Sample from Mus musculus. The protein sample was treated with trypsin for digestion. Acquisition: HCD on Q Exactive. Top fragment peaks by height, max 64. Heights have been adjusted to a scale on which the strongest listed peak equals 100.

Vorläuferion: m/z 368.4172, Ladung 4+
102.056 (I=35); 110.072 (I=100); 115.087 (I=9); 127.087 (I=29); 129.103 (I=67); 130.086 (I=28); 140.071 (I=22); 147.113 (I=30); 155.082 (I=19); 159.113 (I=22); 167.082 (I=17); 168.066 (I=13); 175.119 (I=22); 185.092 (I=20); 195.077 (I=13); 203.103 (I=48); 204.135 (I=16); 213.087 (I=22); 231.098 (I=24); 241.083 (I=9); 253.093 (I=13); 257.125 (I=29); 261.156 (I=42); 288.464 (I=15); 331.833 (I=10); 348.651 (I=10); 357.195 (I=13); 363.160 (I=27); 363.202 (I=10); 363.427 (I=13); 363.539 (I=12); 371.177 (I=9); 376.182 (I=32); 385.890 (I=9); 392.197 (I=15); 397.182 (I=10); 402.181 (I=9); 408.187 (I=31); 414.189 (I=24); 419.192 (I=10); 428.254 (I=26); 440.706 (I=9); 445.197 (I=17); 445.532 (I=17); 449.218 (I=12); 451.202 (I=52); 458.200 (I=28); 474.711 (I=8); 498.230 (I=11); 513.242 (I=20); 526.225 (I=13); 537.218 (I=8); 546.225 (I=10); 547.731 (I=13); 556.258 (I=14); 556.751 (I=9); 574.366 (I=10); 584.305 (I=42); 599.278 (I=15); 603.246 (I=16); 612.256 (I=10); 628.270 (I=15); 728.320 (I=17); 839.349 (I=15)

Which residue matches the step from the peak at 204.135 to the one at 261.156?
A gap of 57.021 fits glycine (G), residue mass 57.021.

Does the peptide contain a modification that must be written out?
Yes, namely deamidation on N8.

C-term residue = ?
Lysine, written K.

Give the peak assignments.
147.113 (y(1)); 204.135 (y(2)); 261.156 (y(3)); 376.182 (y(4)); 513.242 (y(5)); 257.125 (y(5)++); 628.270 (y(6)); 363.160 (y(7)++); 556.258 (y(10)++); 371.177 (y(10)+++); 414.189 (y(11)+++); 231.098 (b(2)); 129.103 (y(1)-H2O); 130.086 (y(1)-NH3); 213.087 (b(2)-H2O); 728.320 (b(6)-H2O); 203.103 (a(2)); 102.056 (imm E); 110.072 (imm H)

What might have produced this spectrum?
TEEERTPN[Deamidated]HDGGK - very high, 99%

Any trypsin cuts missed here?
Yes; the enzyme missed 1, after R5.

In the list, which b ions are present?
b2.

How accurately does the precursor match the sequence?
Error in ppm: +1.0 (calculated m/z 368.4168).